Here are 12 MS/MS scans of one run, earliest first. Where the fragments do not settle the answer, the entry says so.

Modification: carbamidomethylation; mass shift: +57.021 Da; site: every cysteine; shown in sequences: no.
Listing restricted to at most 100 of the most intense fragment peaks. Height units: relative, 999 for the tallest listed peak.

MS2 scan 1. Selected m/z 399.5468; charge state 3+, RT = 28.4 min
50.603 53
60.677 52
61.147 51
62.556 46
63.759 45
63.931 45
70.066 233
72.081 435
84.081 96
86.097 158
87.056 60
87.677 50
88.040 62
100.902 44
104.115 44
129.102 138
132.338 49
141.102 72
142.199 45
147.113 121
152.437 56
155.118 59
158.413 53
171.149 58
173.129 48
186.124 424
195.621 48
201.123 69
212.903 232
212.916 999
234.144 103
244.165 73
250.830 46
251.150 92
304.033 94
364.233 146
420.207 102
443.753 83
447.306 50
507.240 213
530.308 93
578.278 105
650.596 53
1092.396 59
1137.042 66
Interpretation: HLIPSAASGESK 0.99
Annotation: 70.066 (P immonium), 84.081 (K-NH3 immonium), 86.097 (L/I immonium), 129.102 (y1-H2O), 147.113 (y1), 234.144 (y2), 251.150 (b2), 364.233 (b3), 420.207 (y4), 507.240 (y5), 530.308 (b5-H2O), 578.278 (y6)

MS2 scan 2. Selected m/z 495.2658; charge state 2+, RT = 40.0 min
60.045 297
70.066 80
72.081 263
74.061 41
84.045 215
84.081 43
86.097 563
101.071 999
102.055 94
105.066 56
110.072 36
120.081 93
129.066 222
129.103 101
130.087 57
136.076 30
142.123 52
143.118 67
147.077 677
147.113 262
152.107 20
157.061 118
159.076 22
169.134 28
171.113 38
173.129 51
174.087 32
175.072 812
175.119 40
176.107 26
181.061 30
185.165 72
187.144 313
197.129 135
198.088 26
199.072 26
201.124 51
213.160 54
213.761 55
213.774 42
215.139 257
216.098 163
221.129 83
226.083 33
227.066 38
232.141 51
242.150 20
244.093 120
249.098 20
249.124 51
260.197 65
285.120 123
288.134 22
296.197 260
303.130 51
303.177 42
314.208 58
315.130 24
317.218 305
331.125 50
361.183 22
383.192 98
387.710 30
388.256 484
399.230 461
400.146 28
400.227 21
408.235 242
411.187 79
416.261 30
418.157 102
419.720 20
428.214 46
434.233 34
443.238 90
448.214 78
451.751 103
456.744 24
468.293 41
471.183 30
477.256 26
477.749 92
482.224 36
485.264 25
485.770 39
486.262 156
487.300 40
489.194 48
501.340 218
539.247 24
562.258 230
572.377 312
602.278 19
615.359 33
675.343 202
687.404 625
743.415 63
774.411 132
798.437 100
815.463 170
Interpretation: SSQDAIAGLK 0.99
Annotation: 60.045 (a1), 84.045 (Q-NH3 immonium), 84.081 (K-NH3 immonium), 86.097 (L/I immonium), 101.071 (Q immonium), 129.066 (internal AG), 129.103 (y1-H2O), 130.087 (y1-NH3), 143.118 (internal GL-CO), 147.077 (a2), 147.113 (y1), 157.061 (b2-H2O), 171.113 (internal GL), 175.072 (b2), 198.088 (internal SQ-H2O), 216.098 (internal SQ), 242.150 (internal IAG), 244.093 (internal QD), 260.197 (y2), 285.120 (b3-H2O), 303.130 (b3), 315.130 (internal QDA), 317.218 (y3), 331.125 (internal SQD), 388.256 (y4), 399.230 (y8-H2O^2+), 400.146 (b4-H2O), 408.235 (y8^2+), 418.157 (b4), 428.214 (internal QDAI), 443.238 (y9-NH3^2+), 451.751 (y9^2+), 471.183 (b5-H2O), 486.262 (precursor-H2O^2+), 489.194 (b5), 501.340 (y5), 572.377 (y6), 602.278 (b6), 687.404 (y7), 798.437 (y8-NH3), 815.463 (y8)
Likely interfering peptide: LTVLNSEGR/2 at m/z 494.77, with 175.119 (y1), 215.139 (b2), 232.141 (y2), 314.208 (b3), 361.183 (y3), 448.214 (y4), 562.258 (y5), 675.343 (y6), 774.411 (y7)

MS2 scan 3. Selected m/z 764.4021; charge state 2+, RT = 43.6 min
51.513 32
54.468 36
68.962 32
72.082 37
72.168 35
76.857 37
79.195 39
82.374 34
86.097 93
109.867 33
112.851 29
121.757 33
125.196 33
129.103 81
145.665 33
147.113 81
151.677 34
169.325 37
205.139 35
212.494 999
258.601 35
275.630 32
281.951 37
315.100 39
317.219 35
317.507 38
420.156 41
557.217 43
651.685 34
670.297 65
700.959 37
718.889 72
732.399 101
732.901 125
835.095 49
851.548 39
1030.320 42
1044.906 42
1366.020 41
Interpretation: M[Oxidation]GGASHITIAANAGIK 0.90
Annotation: 86.097 (L/I immonium), 129.103 (y1-H2O), 147.113 (y1), 317.219 (y3), 420.156 (b5), 557.217 (b6), 670.297 (b7), 732.399 (precursor-CH4SO^2+), 732.901 (precursor-CH4SO^2+ isotope)

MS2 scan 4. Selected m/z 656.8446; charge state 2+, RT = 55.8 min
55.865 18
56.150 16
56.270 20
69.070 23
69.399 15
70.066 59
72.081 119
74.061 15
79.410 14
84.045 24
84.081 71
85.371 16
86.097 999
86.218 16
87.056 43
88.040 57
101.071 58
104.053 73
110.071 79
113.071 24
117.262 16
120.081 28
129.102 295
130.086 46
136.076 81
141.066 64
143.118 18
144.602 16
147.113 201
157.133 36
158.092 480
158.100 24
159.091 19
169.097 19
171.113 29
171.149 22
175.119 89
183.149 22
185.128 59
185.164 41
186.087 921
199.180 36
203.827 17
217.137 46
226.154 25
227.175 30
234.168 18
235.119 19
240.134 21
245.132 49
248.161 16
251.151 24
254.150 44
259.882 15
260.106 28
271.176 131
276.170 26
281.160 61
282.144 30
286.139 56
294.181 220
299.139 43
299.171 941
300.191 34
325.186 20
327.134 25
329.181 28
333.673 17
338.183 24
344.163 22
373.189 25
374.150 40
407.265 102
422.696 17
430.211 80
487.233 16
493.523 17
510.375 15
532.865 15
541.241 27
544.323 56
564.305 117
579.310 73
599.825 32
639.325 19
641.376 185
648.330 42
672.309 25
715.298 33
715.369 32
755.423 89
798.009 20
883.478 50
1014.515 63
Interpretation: NAIMQNPHLFK 0.99
Annotation: 70.066 (P immonium), 84.045 (Q-NH3 immonium), 84.081 (K-NH3 immonium), 86.097 (L/I immonium), 87.056 (a1), 101.071 (Q immonium), 104.053 (M immonium), 110.071 (H immonium), 120.081 (F immonium), 129.102 (y1-H2O), 130.086 (y1-NH3), 147.113 (y1), 157.133 (internal AI-CO), 158.092 (a2), 185.128 (internal AI), 186.087 (b2), 217.137 (internal IM-CO), 235.119 (internal PH), 245.132 (internal IM), 251.151 (internal HL), 260.106 (internal MQ), 271.176 (a3), 276.170 (y2-H2O), 281.160 (b3-H2O), 282.144 (b3-NH3), 294.181 (y2), 299.171 (b3), 373.189 (internal IMQ), 374.150 (internal MQN), 407.265 (y3), 430.211 (b4), 487.233 (internal IMQN), 541.241 (b5-NH3), 544.323 (y4), 564.305 (y9^2+), 599.825 (y10^2+), 641.376 (y5), 648.330 (precursor-NH3^2+), 672.309 (b6), 755.423 (y6), 883.478 (y7), 1014.515 (y8)

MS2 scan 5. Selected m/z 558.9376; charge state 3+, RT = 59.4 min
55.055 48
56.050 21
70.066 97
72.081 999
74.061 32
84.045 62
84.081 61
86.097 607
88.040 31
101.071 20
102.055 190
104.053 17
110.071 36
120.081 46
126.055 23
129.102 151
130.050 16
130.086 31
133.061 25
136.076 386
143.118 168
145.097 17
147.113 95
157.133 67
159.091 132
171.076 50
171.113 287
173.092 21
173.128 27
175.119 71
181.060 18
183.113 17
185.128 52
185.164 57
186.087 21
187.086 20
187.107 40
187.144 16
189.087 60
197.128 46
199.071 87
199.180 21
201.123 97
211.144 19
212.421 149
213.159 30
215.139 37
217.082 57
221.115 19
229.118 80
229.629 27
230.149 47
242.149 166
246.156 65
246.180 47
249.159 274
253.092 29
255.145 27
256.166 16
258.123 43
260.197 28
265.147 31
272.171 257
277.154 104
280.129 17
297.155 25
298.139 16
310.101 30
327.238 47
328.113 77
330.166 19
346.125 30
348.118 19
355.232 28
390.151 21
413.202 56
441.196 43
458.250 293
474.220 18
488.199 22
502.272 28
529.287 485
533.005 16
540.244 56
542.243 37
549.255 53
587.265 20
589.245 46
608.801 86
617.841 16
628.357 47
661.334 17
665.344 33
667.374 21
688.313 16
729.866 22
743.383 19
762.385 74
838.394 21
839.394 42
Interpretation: ESEITKEDDVAWPR 0.99
Annotation: 70.066 (P immonium), 72.081 (V immonium), 74.061 (T immonium), 84.045 (E-H2O immonium), 84.081 (K-NH3 immonium), 86.097 (L/I immonium), 88.040 (D immonium), 102.055 (a1), 143.118 (internal VA-CO), 159.091 (W immonium), 171.113 (internal VA), 175.119 (y1), 187.144 (internal IT-CO), 189.087 (a2), 197.128 (internal IT-H2O), 199.071 (b2-H2O), 215.139 (internal IT), 217.082 (b2), 221.115 (y3-NH3^2+), 229.629 (y3^2+), 230.149 (internal TK), 255.145 (y2-NH3), 258.123 (internal AW), 265.147 (y4^2+), 272.171 (y2), 328.113 (b3-H2O), 330.166 (internal SEI), 346.125 (b3), 441.196 (b4-H2O), 458.250 (y3), 474.220 (internal TKED), 488.199 (internal KEDD), 529.287 (y4), 542.243 (b5-H2O), 608.801 (y10^2+), 628.357 (y5), 665.344 (y11^2+), 729.866 (y12^2+), 743.383 (y6)

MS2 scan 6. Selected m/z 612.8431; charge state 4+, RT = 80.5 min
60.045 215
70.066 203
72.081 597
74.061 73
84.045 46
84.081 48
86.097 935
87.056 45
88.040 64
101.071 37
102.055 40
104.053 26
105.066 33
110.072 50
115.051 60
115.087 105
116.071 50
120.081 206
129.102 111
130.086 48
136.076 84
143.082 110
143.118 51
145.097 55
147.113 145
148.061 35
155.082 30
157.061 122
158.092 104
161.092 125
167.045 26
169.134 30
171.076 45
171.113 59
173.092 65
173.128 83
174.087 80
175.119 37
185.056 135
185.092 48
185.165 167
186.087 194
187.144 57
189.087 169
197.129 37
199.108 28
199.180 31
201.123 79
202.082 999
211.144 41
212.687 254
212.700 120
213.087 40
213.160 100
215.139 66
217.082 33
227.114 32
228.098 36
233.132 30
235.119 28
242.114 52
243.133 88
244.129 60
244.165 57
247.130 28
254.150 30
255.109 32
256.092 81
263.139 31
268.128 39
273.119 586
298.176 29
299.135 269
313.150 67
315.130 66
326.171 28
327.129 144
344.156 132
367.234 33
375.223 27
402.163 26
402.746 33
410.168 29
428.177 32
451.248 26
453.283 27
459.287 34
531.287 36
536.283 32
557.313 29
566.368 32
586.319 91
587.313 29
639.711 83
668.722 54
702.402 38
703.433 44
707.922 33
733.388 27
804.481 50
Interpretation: SNAATSPVGIHPSNVVITSLKLDK 0.90
Annotation: 60.045 (a1), 70.066 (P immonium), 72.081 (V immonium), 74.061 (y1^2+), 84.081 (K-NH3 immonium), 86.097 (L/I immonium), 87.056 (N immonium), 88.040 (D immonium), 110.072 (H immonium), 115.087 (internal AA-CO), 129.102 (y1-H2O), 130.086 (y1-NH3), 143.082 (internal AA), 143.118 (internal GI-CO), 145.097 (internal AT-CO), 147.113 (y1), 155.082 (internal AT-H2O), 158.092 (internal NA-CO), 161.092 (internal TS-CO), 169.134 (internal PV-CO), 171.076 (internal TS-H2O), 171.113 (internal GI), 173.092 (internal AT), 173.128 (internal SL-CO), 174.087 (a2), 185.056 (b2-NH3), 185.092 (internal SP), 185.165 (internal VI-CO), 186.087 (internal NA), 187.144 (internal IT-CO), 189.087 (internal TS), 197.129 (internal PV), 201.123 (internal SL), 202.082 (b2), 213.160 (internal VI), 215.139 (internal IT), 235.119 (internal HP), 244.129 (y2-H2O), 254.150 (internal PVG), 255.109 (b3-H2O), 256.092 (b3-NH3), 273.119 (b3), 299.135 (internal PSN), 327.129 (b4-NH3), 344.156 (b4), 367.234 (internal PVGI), 375.223 (y3), 402.746 (y7^2+), 428.177 (b5-NH3), 459.287 (y8^2+), 639.711 (y18^3+), 668.722 (y19^3+), 702.402 (y20^3+), 703.433 (y6), 804.481 (y7)

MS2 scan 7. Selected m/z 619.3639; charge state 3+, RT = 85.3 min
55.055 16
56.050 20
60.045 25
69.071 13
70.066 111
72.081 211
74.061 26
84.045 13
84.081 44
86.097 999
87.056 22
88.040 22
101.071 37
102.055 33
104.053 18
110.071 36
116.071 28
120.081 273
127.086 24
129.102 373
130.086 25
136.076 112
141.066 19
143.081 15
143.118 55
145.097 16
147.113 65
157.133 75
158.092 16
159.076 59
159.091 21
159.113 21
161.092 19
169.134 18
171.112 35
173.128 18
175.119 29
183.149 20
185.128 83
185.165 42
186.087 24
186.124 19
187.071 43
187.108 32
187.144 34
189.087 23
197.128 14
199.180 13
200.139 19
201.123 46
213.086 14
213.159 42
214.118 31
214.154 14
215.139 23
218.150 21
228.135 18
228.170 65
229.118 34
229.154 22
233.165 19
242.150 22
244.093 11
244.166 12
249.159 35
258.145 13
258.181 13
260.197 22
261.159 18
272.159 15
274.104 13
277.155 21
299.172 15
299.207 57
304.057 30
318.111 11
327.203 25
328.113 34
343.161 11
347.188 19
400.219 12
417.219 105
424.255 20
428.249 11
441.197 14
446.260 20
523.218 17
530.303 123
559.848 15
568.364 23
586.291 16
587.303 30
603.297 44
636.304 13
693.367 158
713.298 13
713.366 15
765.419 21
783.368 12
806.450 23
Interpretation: VKPGVGITLNALYINQR 0.90
Annotation: 70.066 (P immonium), 72.081 (V immonium), 74.061 (T immonium), 84.045 (Q-NH3 immonium), 84.081 (K-NH3 immonium), 86.097 (L/I immonium), 87.056 (N immonium), 101.071 (Q immonium), 136.076 (Y immonium), 143.118 (internal GI-CO), 157.133 (internal AL-CO), 158.092 (y1-NH3), 171.112 (internal GI), 175.119 (y1), 185.128 (internal AL), 186.087 (internal NA), 187.144 (internal IT-CO), 197.128 (internal IT-H2O), 200.139 (internal LN-CO), 214.118 (internal GVG), 215.139 (internal IT), 228.135 (internal LN), 228.170 (b2), 249.159 (internal LY-CO), 261.159 (b6-NH3^2+), 272.159 (internal GIT), 277.155 (internal LY), 299.172 (internal LNA), 327.203 (internal GVGI), 347.188 (y5^2+), 400.219 (internal TLNA), 417.219 (y3), 424.255 (internal PGVGI), 530.303 (y4), 693.367 (y5), 806.450 (y6)

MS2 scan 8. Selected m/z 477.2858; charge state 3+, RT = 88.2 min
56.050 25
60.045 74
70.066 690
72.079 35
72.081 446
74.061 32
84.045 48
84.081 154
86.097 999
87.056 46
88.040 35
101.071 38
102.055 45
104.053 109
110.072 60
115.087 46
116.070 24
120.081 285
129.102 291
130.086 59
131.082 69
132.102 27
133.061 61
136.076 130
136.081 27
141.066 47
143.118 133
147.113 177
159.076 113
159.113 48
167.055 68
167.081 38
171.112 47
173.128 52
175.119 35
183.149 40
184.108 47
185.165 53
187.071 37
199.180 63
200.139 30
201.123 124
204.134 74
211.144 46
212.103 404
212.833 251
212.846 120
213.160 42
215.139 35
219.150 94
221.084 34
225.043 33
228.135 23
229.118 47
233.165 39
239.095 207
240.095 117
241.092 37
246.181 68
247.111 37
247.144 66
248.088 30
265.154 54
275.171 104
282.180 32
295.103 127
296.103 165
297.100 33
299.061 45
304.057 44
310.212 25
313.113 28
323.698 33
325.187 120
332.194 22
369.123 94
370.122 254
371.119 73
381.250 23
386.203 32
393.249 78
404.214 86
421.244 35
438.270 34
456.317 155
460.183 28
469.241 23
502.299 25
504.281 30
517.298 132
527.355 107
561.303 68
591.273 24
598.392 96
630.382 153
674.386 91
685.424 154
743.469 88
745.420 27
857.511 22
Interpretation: GIKFDLASAAPLVK 0.99
Annotation: 60.045 (S immonium), 70.066 (P immonium), 72.081 (V immonium), 74.061 (y1^2+), 84.081 (K-NH3 immonium), 86.097 (L/I immonium), 88.040 (D immonium), 120.081 (F immonium), 129.102 (y1-H2O), 130.086 (y1-NH3), 143.118 (a2), 147.113 (y1), 171.112 (b2), 246.181 (y2), 282.180 (b3-NH3), 310.212 (internal PLV), 381.250 (internal APLV), 456.317 (y4), 504.281 (internal IKFD), 527.355 (y5), 561.303 (b5), 598.392 (y6), 674.386 (b6), 685.424 (y7), 745.420 (b7)

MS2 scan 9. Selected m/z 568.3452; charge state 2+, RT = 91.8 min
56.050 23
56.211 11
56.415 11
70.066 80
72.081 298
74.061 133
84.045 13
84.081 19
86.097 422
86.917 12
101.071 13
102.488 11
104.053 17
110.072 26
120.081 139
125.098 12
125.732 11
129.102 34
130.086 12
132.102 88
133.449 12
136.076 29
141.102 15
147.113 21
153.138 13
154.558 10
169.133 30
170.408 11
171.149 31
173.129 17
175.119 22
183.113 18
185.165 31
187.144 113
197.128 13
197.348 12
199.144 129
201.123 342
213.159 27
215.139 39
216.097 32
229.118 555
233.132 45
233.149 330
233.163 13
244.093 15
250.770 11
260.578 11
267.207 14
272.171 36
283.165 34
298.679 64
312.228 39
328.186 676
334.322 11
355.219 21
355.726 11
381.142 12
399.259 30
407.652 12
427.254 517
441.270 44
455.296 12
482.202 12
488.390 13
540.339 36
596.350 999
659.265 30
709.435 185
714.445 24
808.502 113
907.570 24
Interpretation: DLVHQIVLAK 0.75; alternatively other 0.25
Annotation: 72.081 (V immonium), 84.045 (Q-NH3 immonium), 84.081 (K-NH3 immonium), 86.097 (L/I immonium), 101.071 (Q immonium), 110.072 (H immonium), 129.102 (y1-H2O), 130.086 (y1-NH3), 147.113 (y1), 201.123 (a2), 229.118 (b2), 328.186 (b3), 808.502 (y7), 907.570 (y8)

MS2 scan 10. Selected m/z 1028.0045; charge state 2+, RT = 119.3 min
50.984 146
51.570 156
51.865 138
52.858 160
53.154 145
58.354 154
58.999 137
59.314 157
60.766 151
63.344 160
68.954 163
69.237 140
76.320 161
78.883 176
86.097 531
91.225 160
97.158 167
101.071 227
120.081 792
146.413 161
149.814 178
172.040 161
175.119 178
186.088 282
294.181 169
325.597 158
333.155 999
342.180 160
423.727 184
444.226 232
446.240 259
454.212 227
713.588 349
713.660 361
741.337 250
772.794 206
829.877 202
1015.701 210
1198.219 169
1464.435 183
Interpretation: NAFLQSEPSQLVTWCFK 0.90
Annotation: 86.097 (L/I immonium), 101.071 (Q immonium), 120.081 (F immonium), 186.088 (b2), 294.181 (y2), 333.155 (b3), 446.240 (b4), 454.212 (y3), 741.337 (y5)

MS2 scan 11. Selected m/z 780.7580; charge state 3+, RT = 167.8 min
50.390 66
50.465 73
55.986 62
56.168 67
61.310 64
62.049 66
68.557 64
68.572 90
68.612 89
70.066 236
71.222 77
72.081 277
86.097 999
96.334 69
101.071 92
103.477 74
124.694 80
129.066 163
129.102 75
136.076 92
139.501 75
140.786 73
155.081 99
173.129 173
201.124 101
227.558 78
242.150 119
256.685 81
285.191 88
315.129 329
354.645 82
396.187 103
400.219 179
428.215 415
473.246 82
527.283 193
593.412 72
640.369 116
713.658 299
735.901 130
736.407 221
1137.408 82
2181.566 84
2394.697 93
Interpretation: GAADIVLTEPGLSTIVHAIYGSR 0.90
Annotation: 70.066 (P immonium), 72.081 (V immonium), 86.097 (L/I immonium), 101.071 (a2), 129.066 (b2), 136.076 (Y immonium), 155.081 (internal PG), 173.129 (internal LS-CO), 201.124 (internal LS), 315.129 (b4), 400.219 (a5), 428.215 (b5), 527.283 (b6), 640.369 (b7), 735.901 (y14^2+), 736.407 (y14^2+ isotope)

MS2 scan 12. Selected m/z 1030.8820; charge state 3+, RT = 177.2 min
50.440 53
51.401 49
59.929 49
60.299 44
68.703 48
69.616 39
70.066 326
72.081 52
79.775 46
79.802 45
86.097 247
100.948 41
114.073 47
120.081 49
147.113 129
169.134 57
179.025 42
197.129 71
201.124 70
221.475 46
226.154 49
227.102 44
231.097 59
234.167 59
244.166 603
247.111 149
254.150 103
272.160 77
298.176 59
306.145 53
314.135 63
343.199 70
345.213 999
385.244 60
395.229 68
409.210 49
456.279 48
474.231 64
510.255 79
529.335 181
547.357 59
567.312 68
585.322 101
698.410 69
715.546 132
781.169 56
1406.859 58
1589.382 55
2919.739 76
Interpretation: LSALAELSFALPVTETANFEDQTLALTPK 0.90
Annotation: 70.066 (P immonium), 72.081 (V immonium), 86.097 (L/I immonium), 114.073 (y2-NH3^2+), 120.081 (F immonium), 147.113 (y1), 169.134 (internal PV-CO), 197.129 (internal PV), 201.124 (b2), 226.154 (y2-H2O), 231.097 (internal TE), 244.166 (y2), 254.150 (b3-H2O), 272.160 (b3), 298.176 (internal PVT), 306.145 (internal SFA), 343.199 (internal QTL), 345.213 (y3), 385.244 (b4), 456.279 (b5), 529.335 (y5), 567.312 (b6-H2O), 585.322 (b6), 698.410 (b7)

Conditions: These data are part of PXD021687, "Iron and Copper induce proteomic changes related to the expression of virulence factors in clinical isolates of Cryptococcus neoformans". organism=Cryptococcus neoformans VNI. Conditions of this sample: strain: clinical isolate 2807 (VNI); material: cytoplasmic protein extract of yeast cells; medium: minimal medium. The protein sample was treated with trypsin for digestion. The instrument used was Q Exactive HF.